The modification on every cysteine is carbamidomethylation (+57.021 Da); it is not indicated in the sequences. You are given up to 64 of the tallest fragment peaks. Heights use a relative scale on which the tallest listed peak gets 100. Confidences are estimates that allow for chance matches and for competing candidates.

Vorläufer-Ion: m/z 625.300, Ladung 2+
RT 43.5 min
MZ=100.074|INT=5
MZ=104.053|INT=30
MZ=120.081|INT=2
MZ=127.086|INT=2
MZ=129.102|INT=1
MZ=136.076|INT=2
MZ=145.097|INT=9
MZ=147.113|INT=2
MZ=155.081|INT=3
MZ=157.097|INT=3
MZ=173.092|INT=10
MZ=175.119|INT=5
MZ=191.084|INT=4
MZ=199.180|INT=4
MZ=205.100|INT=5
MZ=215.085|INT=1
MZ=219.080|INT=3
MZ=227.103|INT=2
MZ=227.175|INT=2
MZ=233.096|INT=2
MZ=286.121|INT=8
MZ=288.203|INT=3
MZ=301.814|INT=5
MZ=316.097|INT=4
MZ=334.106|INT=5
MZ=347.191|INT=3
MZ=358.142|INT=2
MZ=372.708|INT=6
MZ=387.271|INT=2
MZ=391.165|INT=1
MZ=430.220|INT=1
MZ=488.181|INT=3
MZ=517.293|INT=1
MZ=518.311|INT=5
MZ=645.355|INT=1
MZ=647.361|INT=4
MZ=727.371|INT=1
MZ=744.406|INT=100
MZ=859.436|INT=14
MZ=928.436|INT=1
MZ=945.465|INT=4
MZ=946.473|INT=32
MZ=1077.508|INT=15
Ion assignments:
175.119 → y1
288.203 → y2
387.271 → y3
518.311 → y4
647.361 → y5
744.406 → y6
372.708 → y6^2
859.436 → y7
430.220 → y7^2
946.473 → y8
1077.508 → y9
173.092 → b2
391.165 → b4
155.081 → b2-18
286.121 → b3-18
488.181 → b5-18
145.097 → a2
191.084 → int(MS-28)
205.100 → int(TM-28)
215.085 → int(TM-18)
219.080 → int(MS)
227.103 → int(PE)
233.096 → int(TM)
316.097 → int(MSD-18)
334.106 → int(MSD)
358.142 → int(PEM)
104.053 → imm. M
Proposed peptides: {"ATMSDPEMVLR": "very high"}
Modifications: none
Calculated monoisotopic mass: 1248.5842 Da
Matched intensity: 87%
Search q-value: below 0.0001
Taxon: Sordaria macrospora
Order not fixed by the main ion series: A1-T2

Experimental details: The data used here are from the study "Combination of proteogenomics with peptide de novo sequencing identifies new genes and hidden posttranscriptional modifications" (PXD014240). Taxonomy: Sordaria macrospora. Sample conditions: strain: R19027 (wild type); genotype: wild type; genome: PRJNA391581; material: mycelium; time: 7 days; medium: BMM liquid medium; method: trypsin digestion, pH 8. The proteins were cleaved with trypsin.